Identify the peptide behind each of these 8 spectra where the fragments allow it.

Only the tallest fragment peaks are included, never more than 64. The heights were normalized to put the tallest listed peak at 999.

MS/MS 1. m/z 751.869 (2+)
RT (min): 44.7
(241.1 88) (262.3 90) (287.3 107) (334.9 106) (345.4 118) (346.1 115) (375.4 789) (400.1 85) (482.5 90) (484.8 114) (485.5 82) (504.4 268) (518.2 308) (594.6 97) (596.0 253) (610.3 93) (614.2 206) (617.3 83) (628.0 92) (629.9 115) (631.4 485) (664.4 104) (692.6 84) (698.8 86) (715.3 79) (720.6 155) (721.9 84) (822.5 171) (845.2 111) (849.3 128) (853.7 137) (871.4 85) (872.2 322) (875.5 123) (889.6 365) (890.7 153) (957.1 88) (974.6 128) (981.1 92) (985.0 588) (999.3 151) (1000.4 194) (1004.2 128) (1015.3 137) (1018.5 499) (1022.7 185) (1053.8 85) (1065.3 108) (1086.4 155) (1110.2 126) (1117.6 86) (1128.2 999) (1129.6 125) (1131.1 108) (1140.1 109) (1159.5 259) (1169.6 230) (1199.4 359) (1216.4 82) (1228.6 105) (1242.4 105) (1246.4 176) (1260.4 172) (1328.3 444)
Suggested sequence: IEELEEEIE(me)AER (0.35); or IEELEEELE(me)AER (0.35); or IEELEE(me)EIEAER (0.05); or IEELEEE(me)IEAER (0.05); or another sequence or form (0.20)
Observed mass: 1501.723 Da
Assigned peaks for the first candidate:
(241.1 88)(unknown) (262.3 90)(unknown) (287.3 107)(unknown) (334.9 106)(unknown) (345.4 118)(unknown) (346.1 115)(unknown) (375.4 789)(y3) (400.1 85)(unknown) (482.5 90)(unknown) (484.8 114)(unknown) (485.5 82)(unknown) (504.4 268)(unknown) (518.2 308)(y4) (594.6 97)(unknown) (596.0 253)(unknown) (610.3 93)(unknown) (614.2 206)(b5) (617.3 83)(unknown) (628.0 92)(unknown) (629.9 115)(unknown) (631.4 485)(y5) (664.4 104)(unknown) (692.6 84)(unknown) (698.8 86)(unknown) (715.3 79)(a6) (720.6 155)(unknown) (721.9 84)(unknown) (822.5 171)(unknown) (845.2 111)(unknown) (849.3 128)(unknown) (853.7 137)(unknown) (871.4 85)(unknown) (872.2 322)(b7) (875.5 123)(unknown) (889.6 365)(y7) (890.7 153)(y7 isotope) (957.1 88)(unknown) (974.6 128)(unknown) (981.1 92)(unknown) (985.0 588)(b8) (999.3 151)(unknown) (1000.4 194)(y8-H2O) (1004.2 128)(unknown) (1015.3 137)(unknown) (1018.5 499)(y8) (1022.7 185)(unknown) (1053.8 85)(unknown) (1065.3 108)(unknown) (1086.4 155)(unknown) (1110.2 126)(unknown) (1117.6 86)(unknown) (1128.2 999)(b9) (1129.6 125)(unknown) (1131.1 108)(unknown) (1140.1 109)(unknown) (1159.5 259)(unknown) (1169.6 230)(unknown) (1199.4 359)(b10) (1216.4 82)(unknown) (1228.6 105)(unknown) (1242.4 105)(y10-H2O) (1246.4 176)(unknown) (1260.4 172)(y10) (1328.3 444)(b11)

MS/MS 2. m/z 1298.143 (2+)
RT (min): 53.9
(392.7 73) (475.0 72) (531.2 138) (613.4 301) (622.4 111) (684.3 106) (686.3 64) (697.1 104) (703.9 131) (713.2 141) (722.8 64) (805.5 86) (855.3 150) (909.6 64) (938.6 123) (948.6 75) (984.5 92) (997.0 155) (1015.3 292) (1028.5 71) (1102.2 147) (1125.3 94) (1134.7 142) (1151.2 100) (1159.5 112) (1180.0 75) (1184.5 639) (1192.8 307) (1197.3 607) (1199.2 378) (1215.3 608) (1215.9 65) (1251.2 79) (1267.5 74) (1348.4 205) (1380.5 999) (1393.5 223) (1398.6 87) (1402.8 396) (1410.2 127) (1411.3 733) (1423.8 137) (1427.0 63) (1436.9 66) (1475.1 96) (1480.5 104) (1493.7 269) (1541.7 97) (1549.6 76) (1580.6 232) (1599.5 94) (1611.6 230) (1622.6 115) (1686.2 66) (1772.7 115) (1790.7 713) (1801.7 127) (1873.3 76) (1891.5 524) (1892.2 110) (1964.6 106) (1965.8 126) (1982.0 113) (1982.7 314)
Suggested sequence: DVLM(ox)TQTPLSLPVSLGDQASISC(triox)R (0.35); or another sequence or form (0.65)
Observed mass: 2594.271 Da
Assigned peaks:
(392.7 73)(unknown) (475.0 72)(b4) (531.2 138)(unknown) (613.4 301)(y5) (622.4 111)(unknown) (684.3 106)(y6) (686.3 64)(b6-H2O) (697.1 104)(unknown) (703.9 131)(b6) (713.2 141)(unknown) (722.8 64)(unknown) (805.5 86)(unknown) (855.3 150)(unknown) (909.6 64)(unknown) (938.6 123)(unknown) (948.6 75)(unknown) (984.5 92)(y9) (997.0 155)(unknown) (1015.3 292)(b9) (1028.5 71)(unknown) (1102.2 147)(b10) (1125.3 94)(y21-H2O++) (1134.7 142)(y21++) (1151.2 100)(unknown) (1159.5 112)(unknown) (1180.0 75)(unknown) (1184.5 639)(y11) (1192.8 307)(unknown) (1197.3 607)(b11-H2O) (1199.2 378)(unknown) (1215.3 608)(b11) (1215.9 65)(unknown) (1251.2 79)(unknown) (1267.5 74)(unknown) (1348.4 205)(unknown) (1380.5 999)(y13) (1393.5 223)(b13-H2O) (1398.6 87)(unknown) (1402.8 396)(unknown) (1410.2 127)(unknown) (1411.3 733)(b13) (1423.8 137)(unknown) (1427.0 63)(unknown) (1436.9 66)(unknown) (1475.1 96)(unknown) (1480.5 104)(b14-H2O) (1493.7 269)(y14) (1541.7 97)(unknown) (1549.6 76)(unknown) (1580.6 232)(y15) (1599.5 94)(unknown) (1611.6 230)(b15) (1622.6 115)(unknown) (1686.2 66)(unknown) (1772.7 115)(y17-H2O) (1790.7 713)(y17) (1801.7 127)(unknown) (1873.3 76)(unknown) (1891.5 524)(y18) (1892.2 110)(unknown) (1964.6 106)(b19-H2O) (1965.8 126)(unknown) (1982.0 113)(unknown) (1982.7 314)(b19)

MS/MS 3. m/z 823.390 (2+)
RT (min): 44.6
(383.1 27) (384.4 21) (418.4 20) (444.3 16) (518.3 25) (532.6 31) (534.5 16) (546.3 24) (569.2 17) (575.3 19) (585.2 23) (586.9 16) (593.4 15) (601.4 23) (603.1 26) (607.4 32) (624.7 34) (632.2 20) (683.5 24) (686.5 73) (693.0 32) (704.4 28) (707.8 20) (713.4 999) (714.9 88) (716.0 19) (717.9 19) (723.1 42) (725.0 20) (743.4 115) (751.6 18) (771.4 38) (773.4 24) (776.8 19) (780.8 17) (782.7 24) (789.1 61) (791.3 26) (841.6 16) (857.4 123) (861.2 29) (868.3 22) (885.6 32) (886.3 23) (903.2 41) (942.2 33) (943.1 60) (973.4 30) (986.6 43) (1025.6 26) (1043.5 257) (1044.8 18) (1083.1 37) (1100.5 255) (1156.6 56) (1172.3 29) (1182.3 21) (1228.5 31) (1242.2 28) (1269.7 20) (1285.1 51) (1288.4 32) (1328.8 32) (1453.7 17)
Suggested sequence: GYPDIGWNPVEGE(cam)R (0.70); or another sequence or form (0.30)
Observed mass: 1644.765 Da
Assigned peaks:
(383.1 27)(unknown) (384.4 21)(unknown) (418.4 20)(unknown) (444.3 16)(unknown) (518.3 25)(a5) (532.6 31)(unknown) (534.5 16)(unknown) (546.3 24)(b5) (569.2 17)(unknown) (575.3 19)(unknown) (585.2 23)(b6-H2O) (586.9 16)(unknown) (593.4 15)(unknown) (601.4 23)(unknown) (603.1 26)(b6) (607.4 32)(y10++) (624.7 34)(unknown) (632.2 20)(unknown) (683.5 24)(unknown) (686.5 73)(unknown) (693.0 32)(unknown) (704.4 28)(unknown) (707.8 20)(unknown) (713.4 999)(y12++) (714.9 88)(unknown) (716.0 19)(unknown) (717.9 19)(unknown) (723.1 42)(unknown) (725.0 20)(unknown) (743.4 115)(y6) (751.6 18)(unknown) (771.4 38)(b7-H2O) (773.4 24)(unknown) (776.8 19)(unknown) (780.8 17)(unknown) (782.7 24)(unknown) (789.1 61)(unknown) (791.3 26)(unknown) (841.6 16)(unknown) (857.4 123)(y7) (861.2 29)(unknown) (868.3 22)(unknown) (885.6 32)(unknown) (886.3 23)(b8-NH3) (903.2 41)(b8) (942.2 33)(unknown) (943.1 60)(unknown) (973.4 30)(unknown) (986.6 43)(unknown) (1025.6 26)(y8-H2O) (1043.5 257)(y8) (1044.8 18)(unknown) (1083.1 37)(unknown) (1100.5 255)(y9) (1156.6 56)(unknown) (1172.3 29)(unknown) (1182.3 21)(unknown) (1228.5 31)(b11) (1242.2 28)(unknown) (1269.7 20)(unknown) (1285.1 51)(unknown) (1288.4 32)(unknown) (1328.8 32)(y11) (1453.7 17)(unknown)

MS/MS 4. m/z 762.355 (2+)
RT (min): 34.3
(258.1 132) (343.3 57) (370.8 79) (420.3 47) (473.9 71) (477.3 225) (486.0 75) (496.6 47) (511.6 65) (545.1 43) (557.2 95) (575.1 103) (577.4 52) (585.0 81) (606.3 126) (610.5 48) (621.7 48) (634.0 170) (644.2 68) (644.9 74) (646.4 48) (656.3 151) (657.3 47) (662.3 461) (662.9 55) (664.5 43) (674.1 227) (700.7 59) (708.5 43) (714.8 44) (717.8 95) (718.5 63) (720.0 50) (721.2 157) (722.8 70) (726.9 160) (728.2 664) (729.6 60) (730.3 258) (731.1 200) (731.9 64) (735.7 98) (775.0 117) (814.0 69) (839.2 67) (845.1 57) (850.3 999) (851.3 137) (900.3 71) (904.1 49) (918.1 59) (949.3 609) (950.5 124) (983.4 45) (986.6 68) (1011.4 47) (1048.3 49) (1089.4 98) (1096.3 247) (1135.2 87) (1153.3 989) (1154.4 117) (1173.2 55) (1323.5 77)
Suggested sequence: AEGLGM(ox)VTE(me)EGSGEK (0.85); or another sequence or form (0.15)
Mods: oxidation on M6 and methylation on E9
Theoretical neutral mass: 1522.6821 Da
Explained intensity: 62%
From protein: Ryanodine receptor 2 (Ryr2, E9Q401)
Residues: 3813-3827
Observed mass: 1522.695 Da
Assigned peaks:
(258.1 132)(b3) (343.3 57)(unknown) (370.8 79)(unknown) (420.3 47)(y4) (473.9 71)(unknown) (477.3 225)(y5) (486.0 75)(unknown) (496.6 47)(unknown) (511.6 65)(unknown) (545.1 43)(unknown) (557.2 95)(b6-H2O) (575.1 103)(b6) (577.4 52)(unknown) (585.0 81)(unknown) (606.3 126)(y6) (610.5 48)(unknown) (621.7 48)(unknown) (634.0 170)(y12++) (644.2 68)(unknown) (644.9 74)(unknown) (646.4 48)(unknown) (656.3 151)(b7-H2O) (657.3 47)(b7-H2O isotope) (662.3 461)(y13++) (662.9 55)(unknown) (664.5 43)(unknown) (674.1 227)(b7) (700.7 59)(unknown) (708.5 43)(unknown) (714.8 44)(unknown) (717.8 95)(y14-H2O++) (718.5 63)(unknown) (720.0 50)(unknown) (721.2 157)(unknown) (722.8 70)(unknown) (726.9 160)(y14++) (728.2 664)(unknown) (729.6 60)(unknown) (730.3 258)(unknown) (731.1 200)(unknown) (731.9 64)(unknown) (735.7 98)(unknown) (775.0 117)(b8) (814.0 69)(unknown) (839.2 67)(unknown) (845.1 57)(unknown) (850.3 999)(y8) (851.3 137)(y8 isotope) (900.3 71)(b9-H2O) (904.1 49)(unknown) (918.1 59)(b9) (949.3 609)(y9) (950.5 124)(y9 isotope) (983.4 45)(unknown) (986.6 68)(unknown) (1011.4 47)(unknown) (1048.3 49)(unknown) (1089.4 98)(unknown) (1096.3 247)(y10) (1135.2 87)(unknown) (1153.3 989)(y11) (1154.4 117)(y11 isotope) (1173.2 55)(unknown) (1323.5 77)(y13)

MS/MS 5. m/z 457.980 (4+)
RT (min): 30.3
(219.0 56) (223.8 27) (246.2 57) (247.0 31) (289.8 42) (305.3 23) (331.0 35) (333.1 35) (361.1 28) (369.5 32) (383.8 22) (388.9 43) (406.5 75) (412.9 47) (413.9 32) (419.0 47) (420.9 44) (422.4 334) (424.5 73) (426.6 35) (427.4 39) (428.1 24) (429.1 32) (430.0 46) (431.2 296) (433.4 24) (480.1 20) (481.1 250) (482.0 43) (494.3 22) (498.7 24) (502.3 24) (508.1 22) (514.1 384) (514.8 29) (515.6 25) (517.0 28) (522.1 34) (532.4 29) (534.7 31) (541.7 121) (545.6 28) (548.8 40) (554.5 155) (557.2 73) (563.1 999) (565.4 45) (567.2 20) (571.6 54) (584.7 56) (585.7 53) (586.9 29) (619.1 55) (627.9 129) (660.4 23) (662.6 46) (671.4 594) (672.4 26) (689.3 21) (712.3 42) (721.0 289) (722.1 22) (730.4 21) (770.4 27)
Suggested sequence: unknown
Observed mass: 1827.891 Da

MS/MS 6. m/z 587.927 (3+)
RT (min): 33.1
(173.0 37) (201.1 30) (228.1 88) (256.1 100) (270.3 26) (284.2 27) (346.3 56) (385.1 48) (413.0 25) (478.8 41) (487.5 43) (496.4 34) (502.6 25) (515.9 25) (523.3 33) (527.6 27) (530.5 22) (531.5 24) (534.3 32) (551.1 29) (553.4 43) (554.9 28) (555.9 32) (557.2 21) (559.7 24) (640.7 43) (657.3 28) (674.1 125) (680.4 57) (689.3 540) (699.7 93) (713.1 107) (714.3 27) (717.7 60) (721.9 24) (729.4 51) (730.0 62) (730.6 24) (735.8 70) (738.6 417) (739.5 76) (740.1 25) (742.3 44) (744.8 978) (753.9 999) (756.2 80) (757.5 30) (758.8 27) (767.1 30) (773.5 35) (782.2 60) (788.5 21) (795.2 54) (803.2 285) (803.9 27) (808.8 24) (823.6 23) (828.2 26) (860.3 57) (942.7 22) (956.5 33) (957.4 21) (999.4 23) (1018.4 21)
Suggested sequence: (cam)-VVEPDM(ox)SAGFC(cam)PDHK (0.65); or another sequence or form (0.35)
Observed mass: 1760.759 Da
Assigned peaks:
(173.0 37)(unknown) (201.1 30)(unknown) (228.1 88)(a2) (256.1 100)(b2) (270.3 26)(unknown) (284.2 27)(y2) (346.3 56)(unknown) (385.1 48)(b3) (413.0 25)(unknown) (478.8 41)(unknown) (487.5 43)(unknown) (496.4 34)(unknown) (502.6 25)(unknown) (515.9 25)(unknown) (523.3 33)(unknown) (527.6 27)(unknown) (530.5 22)(unknown) (531.5 24)(unknown) (534.3 32)(unknown) (551.1 29)(unknown) (553.4 43)(unknown) (554.9 28)(unknown) (555.9 32)(unknown) (557.2 21)(unknown) (559.7 24)(unknown) (640.7 43)(y11++) (657.3 28)(unknown) (674.1 125)(unknown) (680.4 57)(unknown) (689.3 540)(y12++) (699.7 93)(unknown) (713.1 107)(unknown) (714.3 27)(unknown) (717.7 60)(unknown) (721.9 24)(unknown) (729.4 51)(unknown) (730.0 62)(unknown) (730.6 24)(unknown) (735.8 70)(unknown) (738.6 417)(unknown) (739.5 76)(unknown) (740.1 25)(unknown) (742.3 44)(unknown) (744.8 978)(y13-H2O++) (753.9 999)(y13++) (756.2 80)(unknown) (757.5 30)(unknown) (758.8 27)(unknown) (767.1 30)(unknown) (773.5 35)(unknown) (782.2 60)(unknown) (788.5 21)(unknown) (795.2 54)(unknown) (803.2 285)(y6 or y14++) (803.9 27)(unknown) (808.8 24)(unknown) (823.6 23)(unknown) (828.2 26)(unknown) (860.3 57)(y7) (942.7 22)(unknown) (956.5 33)(unknown) (957.4 21)(unknown) (999.4 23)(unknown) (1018.4 21)(y9)

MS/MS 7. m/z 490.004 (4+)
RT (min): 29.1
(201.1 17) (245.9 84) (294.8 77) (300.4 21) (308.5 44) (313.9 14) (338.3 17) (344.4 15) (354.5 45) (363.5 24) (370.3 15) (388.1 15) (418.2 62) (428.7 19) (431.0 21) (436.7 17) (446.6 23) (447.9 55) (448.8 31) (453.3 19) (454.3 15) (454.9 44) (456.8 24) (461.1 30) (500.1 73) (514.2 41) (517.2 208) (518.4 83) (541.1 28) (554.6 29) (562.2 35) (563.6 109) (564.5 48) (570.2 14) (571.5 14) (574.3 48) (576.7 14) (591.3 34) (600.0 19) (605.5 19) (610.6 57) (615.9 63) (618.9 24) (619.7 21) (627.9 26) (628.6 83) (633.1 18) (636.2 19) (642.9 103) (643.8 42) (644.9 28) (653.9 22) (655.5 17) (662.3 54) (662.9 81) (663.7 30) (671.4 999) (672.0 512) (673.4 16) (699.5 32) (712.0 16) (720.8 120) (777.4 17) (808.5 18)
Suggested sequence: KAAM(ox)VVSEEDH(cam)LKAEAR (0.45); or KAAM(ox)VVSEE(cam)DHLKAEAR (0.10); or KAAM(ox)VVSEED(cam)HLKAEAR (0.10); or another sequence or form (0.35)
Same sequence; the site is what is uncertain.
Observed mass: 1955.987 Da
Assigned peaks for the first candidate:
(201.1 17)(unknown) (245.9 84)(unknown) (294.8 77)(unknown) (300.4 21)(unknown) (308.5 44)(unknown) (313.9 14)(unknown) (338.3 17)(unknown) (344.4 15)(unknown) (354.5 45)(unknown) (363.5 24)(unknown) (370.3 15)(unknown) (388.1 15)(unknown) (418.2 62)(b4) (428.7 19)(unknown) (431.0 21)(unknown) (436.7 17)(unknown) (446.6 23)(unknown) (447.9 55)(unknown) (448.8 31)(unknown) (453.3 19)(unknown) (454.3 15)(unknown) (454.9 44)(unknown) (456.8 24)(unknown) (461.1 30)(unknown) (500.1 73)(unknown) (514.2 41)(unknown) (517.2 208)(b5) (518.4 83)(b5 isotope) (541.1 28)(unknown) (554.6 29)(unknown) (562.2 35)(unknown) (563.6 109)(y9++) (564.5 48)(unknown) (570.2 14)(unknown) (571.5 14)(unknown) (574.3 48)(y5) (576.7 14)(unknown) (591.3 34)(unknown) (600.0 19)(unknown) (605.5 19)(unknown) (610.6 57)(unknown) (615.9 63)(unknown) (618.9 24)(unknown) (619.7 21)(unknown) (627.9 26)(y10++) (628.6 83)(unknown) (633.1 18)(unknown) (636.2 19)(unknown) (642.9 103)(unknown) (643.8 42)(unknown) (644.9 28)(unknown) (653.9 22)(unknown) (655.5 17)(unknown) (662.3 54)(unknown) (662.9 81)(unknown) (663.7 30)(unknown) (671.4 999)(y11++) (672.0 512)(unknown) (673.4 16)(unknown) (699.5 32)(unknown) (712.0 16)(unknown) (720.8 120)(y12++) (777.4 17)(unknown) (808.5 18)(unknown)

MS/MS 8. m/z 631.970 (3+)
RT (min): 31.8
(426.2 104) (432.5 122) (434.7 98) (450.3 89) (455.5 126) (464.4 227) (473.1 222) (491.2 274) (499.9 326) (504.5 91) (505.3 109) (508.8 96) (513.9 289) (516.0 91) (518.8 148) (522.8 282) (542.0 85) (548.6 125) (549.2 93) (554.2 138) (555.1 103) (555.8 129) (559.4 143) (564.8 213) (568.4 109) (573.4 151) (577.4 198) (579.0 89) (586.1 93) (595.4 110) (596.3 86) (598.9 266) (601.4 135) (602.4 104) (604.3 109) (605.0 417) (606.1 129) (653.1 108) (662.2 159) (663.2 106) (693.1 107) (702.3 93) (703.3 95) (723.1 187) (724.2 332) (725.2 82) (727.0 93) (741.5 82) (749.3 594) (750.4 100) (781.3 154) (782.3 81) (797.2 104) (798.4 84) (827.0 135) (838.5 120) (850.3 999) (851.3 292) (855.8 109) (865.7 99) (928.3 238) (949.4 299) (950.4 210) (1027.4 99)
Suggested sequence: QNKAEGLGM(ox)VTEEGSGE(me)K (0.80); or another sequence or form (0.20)
Observed mass: 1892.888 Da
Assigned peaks:
(426.2 104)(unknown) (432.5 122)(unknown) (434.7 98)(unknown) (450.3 89)(unknown) (455.5 126)(unknown) (464.4 227)(unknown) (473.1 222)(b9++ or y5-H2O) (491.2 274)(y5) (499.9 326)(unknown) (504.5 91)(unknown) (505.3 109)(unknown) (508.8 96)(unknown) (513.9 289)(unknown) (516.0 91)(unknown) (518.8 148)(unknown) (522.8 282)(b10++) (542.0 85)(unknown) (548.6 125)(y10++) (549.2 93)(unknown) (554.2 138)(unknown) (555.1 103)(unknown) (555.8 129)(unknown) (559.4 143)(unknown) (564.8 213)(unknown) (568.4 109)(unknown) (573.4 151)(b11++) (577.4 198)(y11++) (579.0 89)(unknown) (586.1 93)(unknown) (595.4 110)(unknown) (596.3 86)(unknown) (598.9 266)(unknown) (601.4 135)(unknown) (602.4 104)(unknown) (604.3 109)(unknown) (605.0 417)(unknown) (606.1 129)(unknown) (653.1 108)(unknown) (662.2 159)(y13++) (663.2 106)(unknown) (693.1 107)(unknown) (702.3 93)(b13++) (703.3 95)(unknown) (723.1 187)(unknown) (724.2 332)(b7-NH3) (725.2 82)(b7-NH3 isotope) (727.0 93)(y14++) (741.5 82)(unknown) (749.3 594)(y7) (750.4 100)(y7 isotope) (781.3 154)(unknown) (782.3 81)(unknown) (797.2 104)(unknown) (798.4 84)(b8) (827.0 135)(unknown) (838.5 120)(unknown) (850.3 999)(y8) (851.3 292)(y8 isotope) (855.8 109)(unknown) (865.7 99)(unknown) (928.3 238)(unknown) (949.4 299)(y9) (950.4 210)(y9 isotope) (1027.4 99)(unknown)

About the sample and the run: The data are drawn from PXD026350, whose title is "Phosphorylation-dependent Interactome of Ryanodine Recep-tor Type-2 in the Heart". In terms of species, the sample is from Mus musculus. Recorded for this sample: material: heart ventricle lysate. The peptides result from digestion with trypsin. Recorded with CID fragmentation (instrument: LTQ Orbitrap Discovery). Fragment masses are of low resolution, good to about 0.5 m/z.